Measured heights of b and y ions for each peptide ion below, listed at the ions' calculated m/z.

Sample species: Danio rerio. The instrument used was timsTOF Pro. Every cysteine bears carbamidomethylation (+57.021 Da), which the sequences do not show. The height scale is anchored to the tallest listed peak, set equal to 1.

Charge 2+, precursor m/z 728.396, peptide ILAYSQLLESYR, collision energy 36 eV
[425.214, 0.17] "y3"
[461.276, 0.15] "b4"
[554.257, 0.90] "y4"
[667.341, 0.33] "y5"
[676.366, 1.00] "b6"
[780.425, 0.18] "y6"
[995.516, 0.47] "y8"
[1158.579, 0.15] "y9"
[1229.616, 0.30] "y10"

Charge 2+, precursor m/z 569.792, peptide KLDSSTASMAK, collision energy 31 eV
[218.150, 0.27] "y2"
[349.190, 0.73] "y3"
[357.213, 0.62] "b3"
[436.222, 0.74] "y4"
[444.245, 0.11] "b4"
[507.260, 1.00] "y5"
[531.277, 0.43] "b5"
[608.307, 0.44] "y6"
[695.339, 0.72] "y7"
[703.362, 0.46] "b7"
[782.371, 0.49] "y8"
[790.394, 0.60] "b8"
[897.398, 0.78] "y9"
[921.435, 0.36] "b9"
[992.472, 0.20] "b10"
[1010.482, 0.50] "y10"

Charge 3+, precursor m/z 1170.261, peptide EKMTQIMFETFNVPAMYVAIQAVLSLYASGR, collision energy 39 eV
[232.140, 0.35] "y2"
[319.172, 0.46] "y3"
[390.210, 0.81] "y4"
[490.233, 0.31] "b4"
[553.273, 0.81] "y5"
[618.292, 0.22] "b5"
[620.291, 0.12] "b10^2"
[639.364, 0.31] "y12^2"
[666.357, 1.00] "y6"
[724.417, 0.32] "y14^2"
[731.376, 0.44] "b6"
[750.847, 0.15] "b12^2"
[753.389, 0.95] "y7"
[800.381, 0.23] "b13^2"
[862.416, 0.16] "b7"
[866.473, 0.50] "y8"
[871.469, 0.20] "y16^2"
[884.426, 0.08] "b15^2"
[949.946, 0.31] "b16^2"
[955.514, 0.54] "y18^2"
[965.541, 0.75] "y9"
[1005.048, 0.26] "y19^2"
[1009.485, 0.40] "b8"
[1031.478, 0.69] "b17^2"
[1036.579, 0.09] "y10"
[1062.070, 0.19] "y20^2"
[1081.012, 0.48] "b18^2"
[1116.531, 0.33] "b19^2"
[1135.604, 0.33] "y21^2"
[1138.527, 0.08] "b9"
[1164.637, 0.29] "y11"
[1173.073, 0.30] "b20^2"
[1186.128, 0.08] "y22^2"
[1237.102, 0.21] "b21^2"
[1272.620, 0.29] "b22^2"
[1277.721, 0.36] "y12"
[1322.155, 0.25] "b23^2"
[1348.758, 0.40] "y13"
[1378.697, 0.37] "b24^2"
[1386.643, 0.30] "b11"
[1422.213, 0.49] "b25^2"
[1478.755, 0.50] "b26^2"
[1595.805, 0.40] "b28^2"
[1610.890, 0.08] "y15"

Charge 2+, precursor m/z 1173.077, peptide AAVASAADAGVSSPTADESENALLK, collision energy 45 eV
[242.150, 0.41] "b3"
[260.197, 0.69] "y2"
[313.187, 0.59] "b4"
[373.281, 0.53] "y3"
[400.219, 0.52] "b5"
[444.318, 0.91] "y4"
[471.256, 0.56] "b6"
[542.293, 0.58] "b7"
[558.361, 0.29] "y5"
[657.320, 0.60] "b8"
[687.404, 0.10] "y6"
[728.357, 1.00] "b9"
[774.436, 0.21] "y7"
[785.379, 0.59] "b10"
[884.447, 0.47] "b11"
[903.478, 0.32] "y8"
[971.479, 0.38] "b12"
[1018.505, 0.10] "y9"
[1058.511, 0.10] "b13"
[1155.564, 0.12] "b14"
[1190.590, 0.28] "y11"
[1287.643, 0.42] "y12"
[1374.675, 0.39] "y13"
[1461.707, 0.27] "y14"

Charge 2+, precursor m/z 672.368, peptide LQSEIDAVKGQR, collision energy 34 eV
[242.150, 0.37] "b2"
[303.178, 0.25] "y2"
[329.182, 0.22] "b3"
[360.199, 0.30] "y3"
[458.225, 0.51] "b4"
[488.294, 0.56] "y4"
[571.309, 0.09] "b5"
[587.362, 0.69] "y5"
[658.399, 1.00] "y6"
[686.336, 0.07] "b6"
[757.373, 0.13] "b7"
[773.426, 0.80] "y7"
[856.441, 0.03] "b8"
[886.510, 0.57] "y8"
[1015.553, 0.16] "y9"
[1102.585, 0.60] "y10"
[1169.616, 0.07] "b11"
[1230.644, 0.04] "y11"

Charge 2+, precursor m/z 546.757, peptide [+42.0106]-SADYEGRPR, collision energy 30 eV
[272.172, 1.00] "y2"
[316.114, 0.53] "b3"
[428.273, 0.50] "y3"
[479.177, 0.34] "b4"
[485.294, 0.12] "y4"
[608.220, 0.25] "b5"
[614.337, 0.12] "y5"
[665.241, 0.10] "b6"
[777.400, 0.38] "y6"
[821.342, 0.24] "b7"
[892.427, 0.12] "y7"
[918.395, 0.48] "b8"
[963.464, 0.26] "y8"

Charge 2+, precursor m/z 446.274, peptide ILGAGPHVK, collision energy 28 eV
[227.175, 0.07] "b2"
[284.197, 0.02] "b3"
[383.240, 0.15] "y3"
[412.255, 0.15] "b5"
[480.293, 0.18] "y4"
[537.314, 0.15] "y5"
[608.352, 0.09] "y6"
[646.367, 0.07] "b7"
[665.373, 1.00] "y7"
[778.457, 0.49] "y8"

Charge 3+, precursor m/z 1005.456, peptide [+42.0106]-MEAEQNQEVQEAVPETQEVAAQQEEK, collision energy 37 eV
[303.101, 0.31] "b2"
[374.138, 0.34] "b3"
[503.181, 0.53] "b4"
[533.257, 0.37] "y4"
[630.807, 0.33] "y11^2"
[631.239, 0.19] "b5"
[661.315, 0.26] "y5"
[732.352, 0.61] "y6"
[743.855, 1.00] "y13^2"
[745.282, 0.26] "b6"
[793.389, 0.23] "y14^2"
[803.389, 0.15] "y7"
[828.907, 0.16] "y15^2"
[873.341, 0.28] "b7"
[893.429, 0.16] "y16^2"
[902.458, 0.13] "y8"
[957.458, 0.27] "y17^2"
[1002.383, 0.13] "b8"
[1006.992, 0.32] "y18^2"
[1031.500, 0.07] "y9"
[1101.452, 0.35] "b9"
[1159.559, 0.22] "y10"
[1192.564, 0.08] "y21^2"
[1260.607, 0.21] "y11"
[1429.590, 0.29] "b12"
[1486.702, 0.12] "y13"

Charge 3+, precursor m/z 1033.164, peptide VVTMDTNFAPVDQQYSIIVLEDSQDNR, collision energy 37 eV
[404.189, 0.55] "y3"
[488.720, 0.73] "y8^2"
[532.247, 1.00] "y4"
[594.796, 0.80] "y10^2"
[619.279, 0.96] "y5"
[651.338, 0.34] "y11^2"
[734.306, 0.31] "y6"
[761.350, 0.73] "b7"
[863.349, 0.54] "y7"
[908.418, 0.13] "b8"
[976.433, 0.62] "y8"
[979.455, 0.42] "b9"
[1060.019, 0.37] "y18^2"
[1075.501, 0.15] "y9"
[1076.508, 0.18] "b10"
[1175.577, 0.13] "b11"
[1226.093, 0.31] "y21^2"
[1546.721, 0.41] "b14"

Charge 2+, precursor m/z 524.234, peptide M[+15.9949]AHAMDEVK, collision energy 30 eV
[219.080, 0.61] "b2"
[246.181, 0.29] "y2"
[356.139, 1.00] "b3"
[375.224, 0.46] "y3"
[427.176, 0.76] "b4"
[490.251, 0.84] "y4"
[558.216, 0.85] "b5"
[621.291, 0.80] "y5"
[673.243, 0.80] "b6"
[692.328, 0.58] "y6"
[802.286, 0.64] "b7"
[829.387, 0.43] "y7"
[900.424, 0.11] "y8"
[901.354, 0.28] "b8"

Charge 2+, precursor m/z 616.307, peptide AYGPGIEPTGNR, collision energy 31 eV
[235.108, 0.17] "b2"
[292.129, 0.03] "b3"
[346.183, 0.33] "y3"
[389.182, 0.18] "b4"
[446.203, 0.14] "b5"
[447.231, 0.03] "y4"
[544.284, 1.00] "y5"
[559.287, 0.19] "b6"
[673.326, 0.51] "y6"
[688.330, 0.26] "b7"
[785.383, 0.12] "b8"
[786.410, 0.16] "y7"
[843.432, 0.27] "y8"
[886.430, 0.06] "b9"
[940.485, 0.22] "y9"
[997.506, 0.28] "y10"
[1160.569, 0.19] "y11"

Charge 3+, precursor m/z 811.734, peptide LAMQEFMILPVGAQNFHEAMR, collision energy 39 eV
[306.159, 0.15] "y2"
[316.169, 0.74] "b3"
[322.153, 0.40] "y5^2"
[377.197, 0.27] "y3"
[395.687, 0.22] "y6^2"
[444.228, 0.23] "b4"
[506.239, 0.76] "y4"
[516.738, 0.17] "y8^2"
[552.256, 0.36] "y9^2"
[573.270, 0.62] "b5"
[580.767, 0.38] "y10^2"
[630.301, 0.48] "y11^2"
[643.298, 0.25] "y5"
[678.828, 1.00] "y12^2"
[720.339, 0.23] "b6"
[735.370, 0.58] "y13^2"
[790.366, 0.12] "y6"
[791.912, 0.32] "y14^2"
[851.379, 0.07] "b7"
[857.432, 0.23] "y15^2"
[904.409, 0.14] "y7"
[930.966, 0.12] "y16^2"
[964.463, 0.07] "b8"
[964.482, 0.24] "b17^2"
[995.487, 0.06] "y17^2"
[1032.468, 0.30] "y8"
[1059.517, 0.17] "y18^2"
[1077.547, 0.17] "b9"
[1103.505, 0.11] "y9"
[1125.037, 0.08] "y19^2"
[1160.527, 0.37] "y10"
[1160.555, 0.14] "y20^2"
[1259.595, 0.05] "y11"
[1356.648, 0.07] "y12"

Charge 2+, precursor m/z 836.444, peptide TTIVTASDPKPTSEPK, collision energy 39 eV
[244.166, 0.10] "y2"
[316.187, 0.62] "b3"
[373.208, 0.40] "y3"
[415.255, 0.89] "b4"
[460.240, 0.19] "y4"
[516.303, 0.27] "b5"
[561.288, 0.28] "y5"
[587.340, 1.00] "b6"
[658.341, 0.35] "y6"
[674.372, 0.61] "b7"
[786.436, 0.38] "y7"
[789.399, 0.22] "b8"
[883.488, 0.64] "y8"
[886.452, 0.11] "b9"
[998.515, 0.22] "y9"
[1014.547, 0.20] "b10"
[1085.547, 0.38] "y10"
[1156.584, 0.36] "y11"
[1257.632, 0.41] "y12"
[1356.701, 0.09] "y13"

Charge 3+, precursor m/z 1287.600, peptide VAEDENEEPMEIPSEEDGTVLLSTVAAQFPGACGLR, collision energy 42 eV
[345.224, 0.11] "y3"
[505.255, 0.45] "y4"
[544.225, 0.26] "b5"
[574.287, 0.26] "y11^2"
[576.292, 0.10] "y5"
[633.314, 0.27] "y6"
[730.366, 0.35] "y7"
[787.310, 0.11] "b7"
[877.435, 0.66] "y8"
[880.480, 0.26] "y17^2"
[916.353, 1.00] "b8"
[1005.493, 0.20] "y9"
[1076.531, 0.59] "y10"
[1147.568, 0.47] "y11"
[1238.113, 0.30] "y24^2"
[1273.489, 0.37] "b11"
[1386.573, 0.33] "b12"